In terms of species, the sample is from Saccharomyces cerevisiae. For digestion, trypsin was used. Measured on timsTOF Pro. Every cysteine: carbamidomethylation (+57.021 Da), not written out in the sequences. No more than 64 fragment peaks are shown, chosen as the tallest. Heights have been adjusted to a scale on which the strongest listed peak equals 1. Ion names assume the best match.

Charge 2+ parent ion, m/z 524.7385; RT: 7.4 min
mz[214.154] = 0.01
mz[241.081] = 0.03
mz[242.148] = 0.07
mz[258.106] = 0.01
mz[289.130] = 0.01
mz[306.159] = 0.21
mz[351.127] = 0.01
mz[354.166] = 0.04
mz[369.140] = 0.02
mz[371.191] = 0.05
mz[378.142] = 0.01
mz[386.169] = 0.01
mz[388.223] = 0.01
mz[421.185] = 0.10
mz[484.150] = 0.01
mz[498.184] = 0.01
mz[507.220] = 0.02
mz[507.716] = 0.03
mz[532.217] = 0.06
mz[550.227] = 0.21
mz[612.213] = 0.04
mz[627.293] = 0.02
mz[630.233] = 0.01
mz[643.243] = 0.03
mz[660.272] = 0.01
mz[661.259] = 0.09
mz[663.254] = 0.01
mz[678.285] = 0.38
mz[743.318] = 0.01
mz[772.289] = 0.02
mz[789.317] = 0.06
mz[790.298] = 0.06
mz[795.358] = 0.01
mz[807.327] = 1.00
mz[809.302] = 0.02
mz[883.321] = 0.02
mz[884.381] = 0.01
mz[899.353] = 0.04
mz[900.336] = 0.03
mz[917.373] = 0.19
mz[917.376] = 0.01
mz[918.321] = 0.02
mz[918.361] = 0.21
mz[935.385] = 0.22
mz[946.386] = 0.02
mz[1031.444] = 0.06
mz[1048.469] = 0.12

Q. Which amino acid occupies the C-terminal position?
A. R, that is, arginine.

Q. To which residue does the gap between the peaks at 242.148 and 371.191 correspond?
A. The spacing of 129.043 matches glutamate (E), whose residue mass is 129.043.

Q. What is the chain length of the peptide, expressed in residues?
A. 8 residues.

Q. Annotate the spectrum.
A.
306.159 y2
421.185 y3
550.227 y4
678.285 y5
807.327 y6
935.385 y7
242.148 b2
371.191 b3
743.318 b6
289.130 y2-NH3
532.217 y4-H2O
660.272 y5-H2O
661.259 y5-NH3
789.317 y6-H2O
790.298 y6-NH3
917.376 y7-H2O
918.361 y7-NH3
354.166 b3-NH3
214.154 a2
1048.469 parent
258.106 internal QE
386.169 internal QEQ

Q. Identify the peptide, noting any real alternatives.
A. LQEQEDMR (confidence 0.99)

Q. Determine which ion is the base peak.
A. The ion at m/z 807.327 is y6, corresponding to the last 6 residues (EQEDMR), charge 1+.

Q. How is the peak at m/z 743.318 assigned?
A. m/z 743.318, ion b6, the first 6 residues (LQEQED), charge 1+.